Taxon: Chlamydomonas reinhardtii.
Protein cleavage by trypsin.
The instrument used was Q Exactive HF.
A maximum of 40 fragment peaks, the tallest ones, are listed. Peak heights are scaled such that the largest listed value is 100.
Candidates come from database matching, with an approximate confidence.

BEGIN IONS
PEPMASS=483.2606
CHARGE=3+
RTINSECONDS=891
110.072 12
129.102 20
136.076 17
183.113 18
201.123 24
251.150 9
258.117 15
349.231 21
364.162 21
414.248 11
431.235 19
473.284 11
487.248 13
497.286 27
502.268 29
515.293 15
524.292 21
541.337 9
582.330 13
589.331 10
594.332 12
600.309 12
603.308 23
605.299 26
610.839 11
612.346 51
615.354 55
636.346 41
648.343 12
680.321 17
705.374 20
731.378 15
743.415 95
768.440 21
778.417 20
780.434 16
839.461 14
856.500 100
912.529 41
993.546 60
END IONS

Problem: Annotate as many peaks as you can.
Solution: 431.235 y3+, 502.268 y4+, 615.354 y5+, 743.415 y6+, 856.500 y7+, 993.546 y8+, 497.286 y8++, 839.461 y7-NH3+, 201.123 a2+, 251.150 int. HL, 364.162 int. PEH, 605.299 int. PEHLQ, 110.072 H immonium

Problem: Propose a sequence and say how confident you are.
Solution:
1. EVPEHLQLAQQR, probability 99%

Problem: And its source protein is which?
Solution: Uncharacterized protein (CHLRE_03g151000v5, A8J2N4), residues 366 to 377.

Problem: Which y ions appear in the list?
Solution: y3, y4, y5, y6, y7 and y8.